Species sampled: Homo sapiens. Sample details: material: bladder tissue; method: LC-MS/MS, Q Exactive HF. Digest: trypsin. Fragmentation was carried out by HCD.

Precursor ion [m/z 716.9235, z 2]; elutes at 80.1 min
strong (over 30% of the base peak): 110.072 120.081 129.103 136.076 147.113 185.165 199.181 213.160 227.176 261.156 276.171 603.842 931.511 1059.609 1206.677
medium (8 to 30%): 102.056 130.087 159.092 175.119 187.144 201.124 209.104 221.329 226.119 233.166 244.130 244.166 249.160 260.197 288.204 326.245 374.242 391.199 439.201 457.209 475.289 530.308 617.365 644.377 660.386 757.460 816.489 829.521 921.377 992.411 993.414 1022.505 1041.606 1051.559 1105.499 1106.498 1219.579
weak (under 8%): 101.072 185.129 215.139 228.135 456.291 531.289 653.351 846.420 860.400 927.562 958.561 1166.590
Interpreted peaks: 147.113 = y1 | 261.156 = y2 | 475.289 = y4 | 816.489 = y7 | 931.511 = y8 | 1206.677 = y10 | 603.842 = y10++ | 660.386 = y11++ | 227.176 = b2 | 374.242 = b3 | 617.365 = b5 | 829.521 = b7 | 958.561 = b8 | 1059.609 = b9 | 530.308 = b9++ | 129.103 = y1-H2O | 130.087 = y1-NH3 | 244.130 = y2-NH3 | 1041.606 = b9-H2O | 199.181 = a2 | 185.165 = internal-VI-CO | 187.144 = internal-TI-CO | 213.160 = internal-VI | 215.139 = internal-TI | 228.135 = internal-IN | 276.171 = internal-FK | 391.199 = internal-FKD | 102.056 = immonium E | 120.081 = immonium F
Proposed sequence: ILFKDVIETINK
Assignment confidence: 0.99
Lower-ranked matches: -
Elemental formula: C67H113N15O19
Bond coverage: 10 of 11